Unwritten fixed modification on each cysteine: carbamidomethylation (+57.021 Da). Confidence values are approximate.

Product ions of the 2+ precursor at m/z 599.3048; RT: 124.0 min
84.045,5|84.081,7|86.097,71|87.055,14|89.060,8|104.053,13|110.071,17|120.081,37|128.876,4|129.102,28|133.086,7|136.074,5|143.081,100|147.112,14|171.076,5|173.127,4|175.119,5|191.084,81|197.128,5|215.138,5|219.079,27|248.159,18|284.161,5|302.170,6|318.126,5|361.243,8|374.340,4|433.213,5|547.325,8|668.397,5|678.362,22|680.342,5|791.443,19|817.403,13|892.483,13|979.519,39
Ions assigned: 147.112 y1 | 248.159 y2 | 361.243 y3 | 547.325 y4 | 678.362 y5 | 791.443 y6 | 892.483 y7 | 979.519 y8 | 219.079 b2 | 129.102 y1-H2O | 191.084 a2 | 197.128 int. TI-H2O | 215.138 int. TI | 284.161 int. STI-H2O | 302.170 int. STI | 318.126 int. MW | 433.213 int. MSTI | 84.081 immonium K-NH3 | 86.097 immonium L/I | 104.053 immonium M
Proposed peptides:
- SMSTIMWLTK [99%]
Molecular formula: C53H88N12O15S2
Theoretical neutral mass: 1196.5934 Da
Precursor mass error: +1.4 ppm
Matched intensity: 63%
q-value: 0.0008
Termini: one end was not made by the enzyme
Order not shown by the fragments: S1-M2

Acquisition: The digest was prepared with trypsin. MS used: Q Exactive Plus.